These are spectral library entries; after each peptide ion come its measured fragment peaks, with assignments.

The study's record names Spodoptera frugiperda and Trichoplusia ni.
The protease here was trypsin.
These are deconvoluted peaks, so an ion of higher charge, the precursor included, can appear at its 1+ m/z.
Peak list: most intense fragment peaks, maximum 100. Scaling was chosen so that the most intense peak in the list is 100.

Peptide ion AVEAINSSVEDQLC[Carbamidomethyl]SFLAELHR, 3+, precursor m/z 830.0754
110.072  15% imm(H) | 120.081  53% imm(F) | 129.066  4% | 129.102  29% | 130.086  11%
133.043  7% imm(C(cam)) | 136.076  42% | 141.102  4% | 143.118  85% a_2 | 147.113  30%
157.133  7% | 158.093  4% y_1-NH3 | 169.098  7% | 171.113  71% b_2 | 173.092  8%
173.129  9% | 174.055  27% | 175.119  57% y_1 | 183.055  10% | 183.113  7%
183.148  13% | 185.128  7% | 187.107  20% | 197.128  9% | 199.181  7%
201.087  18% | 201.124  12% | 202.081  14% | 215.104  4% | 215.139  19%
219.149  8% | 227.102  10% | 227.176  9% | 228.098  7% | 228.135  12%
229.118  12% | 230.078  4% | 233.166  7% | 242.150  4% | 243.134  22%
244.094  9% | 271.105  8% | 272.172  17% | 274.103  8% | 294.181  53%
300.155  40% b_3 | 312.178  12% y_2 | 326.170  17% | 330.129  7% | 337.118  18%
356.219  12% | 358.176  10% | 370.172  8% | 371.193  29% b_4 | 373.135  5% int. EDQ
378.140  4% | 384.152  4% | 393.250  7% | 420.156  42% | 425.263  17% y_3
436.700  6% | 438.165  37% | 494.294  10% | 519.223  28% | 537.236  9%
553.755  6% | 554.313  11% | 559.271  7% | 589.273  7% | 625.343  32% y_5
629.180  4% | 655.323  5% | 669.311  4% | 686.324  46% | 738.426  25% y_6
800.376  11% y_13-H2O^2+ | 803.286  4% | 865.476  18% | 885.496  11% y_7 | 893.529  7%
929.456  25% | 972.530  35% y_8 | 1041.555  4% | 1042.517  9% | 1043.508  12%
1132.556  61% y_9 | 1189.571  10% | 1191.575  4% | 1197.502  23% | 1208.656  11%
1237.683  5% | 1245.637  13% y_10 | 1303.652  4% | 1344.573  6% | 1362.584  96%
1373.692  8% y_11 | 1453.591  100% | 1488.731  16% y_12 | 1617.775  15% y_13 | 1619.763  4%
Certainty: almost certain

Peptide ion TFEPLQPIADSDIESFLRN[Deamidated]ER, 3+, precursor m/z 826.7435
110.072  5% | 115.087  3% | 120.081  17% imm(F) | 129.102  9% | 130.086  6%
131.118  4% | 136.076  13% | 146.060  4% | 147.113  12% | 169.061  4%
174.055  4% | 175.119  22% y_1 | 181.097  3% | 183.055  2% | 183.149  30% int. PL-CO
185.165  5% | 190.054  2% | 191.081  4% | 201.124  4% int. DI-CO | 209.092  4% int. EP-H2O
211.144  22% int. PL | 213.087  4% | 213.160  4% | 215.139  2% | 217.081  3% int. ES
217.133  2% | 221.128  65% a_2 | 226.118  4% int. QP | 227.102  4% int. EP | 228.135  5%
228.170  6% | 229.118  3% int. DI | 242.150  9% int. LQ | 246.180  2% | 249.123  28% b_2
249.159  3% | 250.122  6% | 262.118  15% | 262.141  5% | 277.116  6% int. FE
286.151  2% y_2-H2O | 294.181  8% | 304.161  100% y_2 | 305.080  2% | 322.177  2%
339.203  32% int. PLQ | 360.155  2% b_3-H2O | 361.188  4% | 373.183  4% | 378.166  7% b_3
397.208  4% int. PIAD | 401.176  4% y_3-H2O | 409.207  2% | 419.188  11% y_3 | 436.185  3%
450.235  2% | 496.280  2% | 538.286  2% | 588.293  3% | 599.267  3% int. PIADSD
734.376  3% | 735.391  2% | 741.341  3% y_12^2+ | 764.348  2% | 849.403  2%
861.446  4% | 893.385  2% | 905.457  3% | 914.460  2% | 922.474  5% y_7
936.965  2% y_16-H2O^2+ | 939.475  6% | 990.509  2% | 1052.548  7% | 1063.505  6%
1164.601  14% y_9 | 1165.639  6% | 1218.588  2% | 1249.579  2% | 1362.673  3%
1366.660  24% y_11 | 1382.677  9% | 1459.704  23% | 1461.697  4% | 1482.696  3%
1552.725  15% y_13 | 1570.740  2% | 1587.771  2% | 1665.816  5% y_14 | 1744.863  7% y_15-H2O
1762.859  88% y_15 | 1797.910  4% | 1799.939  2% | 1854.890  3% | 1872.911  10% y_16-H2O
1873.898  18% y_16-NH3 | 1890.932  4% y_16 | 2004.007  6% y_17 | 2101.057  26% y_18 | 2212.104  4% y_19-H2O
Certainty: almost certain

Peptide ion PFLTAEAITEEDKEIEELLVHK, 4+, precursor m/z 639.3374
110.072  53% imm(H) | 120.081  100% imm(F) | 129.102  45% y_1-H2O | 130.086  16% y_1-NH3 | 136.076  22%
147.113  32% y_1 | 156.077  11% | 157.134  11% | 173.092  7% | 175.119  35%
181.061  11% | 183.055  25% | 183.149  14% | 185.092  4% | 185.129  4%
185.165  9% | 187.108  24% | 187.144  10% | 197.128  12% | 199.072  17%
199.181  13% | 201.087  9% | 201.124  11% | 203.102  10% | 204.086  8%
211.144  15% | 213.160  8% | 215.103  4% | 215.140  21% | 217.134  31% a_2
226.119  11% | 227.175  11% | 229.118  7% | 231.097  19% | 233.165  44%
237.135  12% | 243.134  9% | 244.165  30% | 245.129  38% b_2 | 246.156  4%
261.160  37% | 266.161  26% y_2-H2O | 272.171  10% | 277.119  9% | 284.171  56% y_2
289.162  8% | 312.156  10% | 342.112  13% | 343.233  8% | 355.161  7% int. EDK-H2O
358.212  22% b_3 | 360.122  16% | 373.173  13% int. EDK | 383.195  4% | 383.238  19% y_3
390.202  17% | 402.246  19% | 441.251  16% b_4-H2O | 456.293  22% | 459.260  11% b_4
486.258  4% int. DKEI | 496.328  17% y_4 | 501.314  20% | 512.287  4% b_5-H2O | 526.826  12%
530.301  14% b_5 | 548.355  16% | 560.272  4% | 569.377  16% | 603.275  4%
609.410  8% y_5 | 614.402  22% | 641.325  8% b_6-H2O | 647.425  16% | 659.339  33% b_6
702.385  6% a_7 | 712.363  15% b_7-H2O | 716.366  5% | 730.375  42% b_7 | 732.394  8% y_12-H2O^2+
735.439  9% | 738.449  10% y_6 | 743.440  30% | 744.358  14% | 775.435  17%
842.503  5% | 843.478  4% | 845.382  6% | 857.433  6% | 857.564  79%
867.493  17% y_7 | 910.444  11% | 928.464  6% | 980.582  8% y_8 | 981.570  7%
1017.559  14% | 1075.522  11% | 1109.618  11% y_9 | 1329.640  4% | 1711.881  34% y_14
Certainty: almost certain